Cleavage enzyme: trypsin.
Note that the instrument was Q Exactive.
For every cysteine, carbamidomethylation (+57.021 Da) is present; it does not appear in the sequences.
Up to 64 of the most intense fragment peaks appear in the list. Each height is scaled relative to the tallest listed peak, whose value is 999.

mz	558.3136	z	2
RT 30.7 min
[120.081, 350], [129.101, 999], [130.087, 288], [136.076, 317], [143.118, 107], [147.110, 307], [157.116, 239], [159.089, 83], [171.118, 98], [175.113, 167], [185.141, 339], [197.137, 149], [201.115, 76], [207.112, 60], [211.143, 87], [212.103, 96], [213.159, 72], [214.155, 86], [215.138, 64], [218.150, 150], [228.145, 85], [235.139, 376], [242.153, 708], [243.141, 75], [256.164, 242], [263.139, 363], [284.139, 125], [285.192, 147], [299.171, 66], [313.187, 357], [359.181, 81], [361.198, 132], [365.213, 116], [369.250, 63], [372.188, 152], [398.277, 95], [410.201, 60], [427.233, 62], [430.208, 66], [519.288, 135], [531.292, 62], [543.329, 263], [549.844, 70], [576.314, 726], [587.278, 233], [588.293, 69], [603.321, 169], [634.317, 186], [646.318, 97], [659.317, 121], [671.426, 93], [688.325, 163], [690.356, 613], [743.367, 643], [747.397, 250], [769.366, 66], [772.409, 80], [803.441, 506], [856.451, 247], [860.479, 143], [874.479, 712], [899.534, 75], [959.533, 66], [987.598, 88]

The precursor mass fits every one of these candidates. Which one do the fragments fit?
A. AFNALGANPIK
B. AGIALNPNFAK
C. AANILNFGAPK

B fits best. Matched b and y ions: 1 for A, 8 for B and 2 for C.

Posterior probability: 99%
Ions assigned: 120.081 [imm F], 129.101 [y1-H2O], 130.087 [y1-NH3], 147.110 [y1], 214.155 [a3], 218.150 [y2], 242.153 [b3], 285.192 [a4], 299.171 [internal ALN], 313.187 [b4], 430.208 [internal PNFA], 576.314 [y5], 690.356 [y6], 803.441 [y7], 874.479 [y8]